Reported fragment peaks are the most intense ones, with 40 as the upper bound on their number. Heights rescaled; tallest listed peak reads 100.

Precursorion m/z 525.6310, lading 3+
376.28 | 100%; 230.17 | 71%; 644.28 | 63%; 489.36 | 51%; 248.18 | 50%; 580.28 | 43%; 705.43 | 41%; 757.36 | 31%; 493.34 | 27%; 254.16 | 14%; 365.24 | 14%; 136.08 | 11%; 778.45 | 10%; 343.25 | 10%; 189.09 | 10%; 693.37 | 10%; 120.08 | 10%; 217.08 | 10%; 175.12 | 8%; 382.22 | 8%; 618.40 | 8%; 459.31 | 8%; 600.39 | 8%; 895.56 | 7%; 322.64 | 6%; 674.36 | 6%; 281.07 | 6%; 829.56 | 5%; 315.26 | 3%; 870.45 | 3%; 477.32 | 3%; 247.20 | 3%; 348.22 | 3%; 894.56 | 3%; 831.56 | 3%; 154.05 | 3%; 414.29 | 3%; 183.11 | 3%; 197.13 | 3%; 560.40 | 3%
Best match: RPQM[+15.9949]DLISELK[+229.1629] (firm, 99%)
PTMs: oxidation on M4 and a TMT 6/10/11-plex tag on K11
Precursor error: +0.7 ppm
Bond coverage: 8 of 10
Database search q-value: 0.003
Source protein: Formin-like protein 1 (FMNL1, O95466)
Measured neutral mass: 1573.871 Da
Residues whose order the peaks leave open: R1-P2, M4-D5
Matched peaks:
| m/z | ion |
|---|---|
| 189.09 | internal SE-CO |
| 217.08 | internal SE |
| 230.17 | whole tag |
| 254.16 | b(2) |
| 322.64 | b(5)++ |
| 376.28 | y(1) |
| 382.22 | b(3) |
| 489.36 | y(2) |
| 580.28 | b(5)-CH4SO |
| 600.39 | y(3)-H2O |
| 618.40 | y(3) |
| 644.28 | b(5) |
| 693.37 | b(6)-CH4SO |
| 705.43 | y(4) |
| 757.36 | b(6) |
| 870.45 | b(7) |

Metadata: Origin (species): Homo sapiens. Experimental condition: material: lung tissue; clinical group: never-smoker lung adenocarcinoma without EGFR or ALK alteration; extract: tryptic peptides, high-pH reversed-phase fraction, global proteome; fraction: 2. Cleaved with trypsin. Spectra from Q Exactive, fragmentation method HCD.